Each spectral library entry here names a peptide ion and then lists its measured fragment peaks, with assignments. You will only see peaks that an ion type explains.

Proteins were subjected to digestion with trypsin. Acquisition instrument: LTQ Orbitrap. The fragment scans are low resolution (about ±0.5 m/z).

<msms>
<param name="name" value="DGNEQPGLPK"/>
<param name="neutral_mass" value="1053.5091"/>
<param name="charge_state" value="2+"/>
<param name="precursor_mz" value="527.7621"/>
<x>225.99 244.08 286.97 357.23 397.99 416.07 417.07 441.84 511.24 512.28 518.99 544.06 545.05 639.22 640.21 698.24 699.37 768.35 769.38 793.40 794.24 795.20 811.17 812.17</x>
<ab>7 65 2 3 4 12 3 8 49 11 38 25 4 14 5 3 1 6 3 21 25 9 100 32</ab>
<label>"y2-H2O" "y2" "b3" "y3" "b4-H2O" "b4" "b4 iso1" "y8(2+)" "y5" "y5 iso1" "parent-H2O(2+)" "b5" "b5 iso1" "y6" "y6 iso1" "b7" "b7 iso1" "y7" "y7 iso1" "b8-H2O" "b8-NH3" "b8-NH3 iso1" "b8" "b8 iso1"</label>
</msms>
Confidence: 0.99